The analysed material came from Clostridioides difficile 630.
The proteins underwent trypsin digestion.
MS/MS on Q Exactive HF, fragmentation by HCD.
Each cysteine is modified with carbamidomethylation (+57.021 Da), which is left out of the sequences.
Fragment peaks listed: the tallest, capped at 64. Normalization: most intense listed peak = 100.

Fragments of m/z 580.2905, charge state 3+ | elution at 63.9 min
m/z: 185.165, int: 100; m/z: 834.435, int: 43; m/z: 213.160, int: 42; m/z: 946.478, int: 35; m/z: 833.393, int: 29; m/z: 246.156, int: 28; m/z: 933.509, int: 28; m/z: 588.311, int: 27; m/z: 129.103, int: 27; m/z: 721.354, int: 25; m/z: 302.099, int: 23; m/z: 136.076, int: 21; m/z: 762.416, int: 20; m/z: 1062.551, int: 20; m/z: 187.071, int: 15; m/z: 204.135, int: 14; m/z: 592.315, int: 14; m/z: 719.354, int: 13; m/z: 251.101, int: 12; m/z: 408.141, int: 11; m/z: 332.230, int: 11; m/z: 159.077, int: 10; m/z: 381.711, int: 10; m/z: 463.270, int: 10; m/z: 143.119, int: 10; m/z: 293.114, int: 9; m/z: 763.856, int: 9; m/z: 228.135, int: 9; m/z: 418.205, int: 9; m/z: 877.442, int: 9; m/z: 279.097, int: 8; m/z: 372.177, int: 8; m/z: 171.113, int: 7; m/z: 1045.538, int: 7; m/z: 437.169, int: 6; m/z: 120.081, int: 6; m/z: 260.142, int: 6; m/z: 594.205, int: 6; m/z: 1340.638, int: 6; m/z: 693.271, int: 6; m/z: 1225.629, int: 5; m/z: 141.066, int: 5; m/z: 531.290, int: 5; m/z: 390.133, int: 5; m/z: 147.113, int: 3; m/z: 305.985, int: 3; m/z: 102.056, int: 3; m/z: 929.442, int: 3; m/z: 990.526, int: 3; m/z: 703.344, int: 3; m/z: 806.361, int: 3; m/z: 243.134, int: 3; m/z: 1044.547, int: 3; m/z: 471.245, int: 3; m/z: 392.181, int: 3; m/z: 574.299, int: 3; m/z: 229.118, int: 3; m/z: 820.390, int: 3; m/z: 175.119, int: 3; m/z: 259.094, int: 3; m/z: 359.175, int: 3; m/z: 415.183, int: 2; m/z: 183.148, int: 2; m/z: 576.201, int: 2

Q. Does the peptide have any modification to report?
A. No, none.

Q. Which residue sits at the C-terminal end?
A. Lysine [K].

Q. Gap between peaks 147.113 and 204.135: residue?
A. Subtraction gives 57.022, which matches the residue mass of glycine (G) (57.021).

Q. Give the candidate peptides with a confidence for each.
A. VLGEDYEVLEEMKGK
Probability: 0.99

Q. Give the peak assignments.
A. 147.11 is y1, 204.14 is y2, 332.23 is y3, 463.27 is y4, 592.32 is y5, 721.35 is y6, 834.44 is y7, 933.51 is y8, 1062.55 is y9, 1340.64 is y11, 763.86 is y13++, 213.16 is b2, 806.36 is b7, 129.10 is y1-H2O, 574.30 is y5-H2O, 703.34 is y6-H2O, 1044.55 is y9-H2O, 185.17 is a2, 143.12 is int(LG-CO), 159.08 is int(GE-CO), 171.11 is int(LG), 187.07 is int(GE), 229.12 is int(EV), 243.13 is int(LE), 251.10 is int(DY-CO), 259.09 is int(EE), 260.14 is int(MK), 279.10 is int(DY), 293.11 is int(YE), 302.10 is int(GED), 372.18 is int(LEE), 390.13 is int(EEM), 392.18 is int(YEV), 408.14 is int(EDY), 415.18 is int(LGED), 471.25 is int(EVLE), 102.06 is imm(E), 136.08 is imm(Y)